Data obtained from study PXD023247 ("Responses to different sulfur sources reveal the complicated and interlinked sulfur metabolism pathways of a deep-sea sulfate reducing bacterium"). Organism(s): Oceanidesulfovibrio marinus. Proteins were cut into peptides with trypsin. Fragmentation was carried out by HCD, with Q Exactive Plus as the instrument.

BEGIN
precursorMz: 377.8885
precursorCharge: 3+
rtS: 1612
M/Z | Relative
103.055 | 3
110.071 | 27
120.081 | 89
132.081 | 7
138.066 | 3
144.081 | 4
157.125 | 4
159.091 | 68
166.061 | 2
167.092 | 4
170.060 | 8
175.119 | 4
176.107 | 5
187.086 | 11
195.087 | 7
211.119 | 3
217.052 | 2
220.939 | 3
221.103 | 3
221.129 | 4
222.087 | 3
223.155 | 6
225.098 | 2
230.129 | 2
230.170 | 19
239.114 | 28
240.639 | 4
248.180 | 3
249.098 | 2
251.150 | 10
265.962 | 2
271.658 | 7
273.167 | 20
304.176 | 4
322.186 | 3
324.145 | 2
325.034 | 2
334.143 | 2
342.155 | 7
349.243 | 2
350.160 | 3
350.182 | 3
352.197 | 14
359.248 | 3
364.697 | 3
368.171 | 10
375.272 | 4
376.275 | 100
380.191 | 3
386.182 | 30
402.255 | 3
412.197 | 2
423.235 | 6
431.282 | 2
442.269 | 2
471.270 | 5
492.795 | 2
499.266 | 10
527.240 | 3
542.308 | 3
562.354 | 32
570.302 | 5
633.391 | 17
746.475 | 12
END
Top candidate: FTHLAWK(+229.16) [99%]
Chemical formula: C53[13C]4H83N12[15N]O11
Precursor error: -0.3 ppm
Bonds covered: 6 of 6
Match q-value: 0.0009
From protein: Alkyl hydroperoxide reductase C (DQK91_12665, A0A6P1ZEE0)
Location: 99-105
Measured neutral mass: 1130.644 Da
Peak annotations:
110.071 immonium H
120.081 immonium F
159.091 immonium W
211.119 int TH-CO
221.103 int TH-H2O
221.129 a2
223.155 int HL-CO
230.170 whole tag
239.114 int TH
251.150 int HL
273.167 y2-NH3++
322.186 int HLA
352.197 int THL
359.248 y1-NH3
368.171 b3-H2O
376.275 y1
386.182 b3
423.235 int THLA
442.269 y5++
471.270 a4
492.795 y6++
499.266 b4
542.308 a5
562.354 y2
570.302 b5
633.391 y3
746.475 y4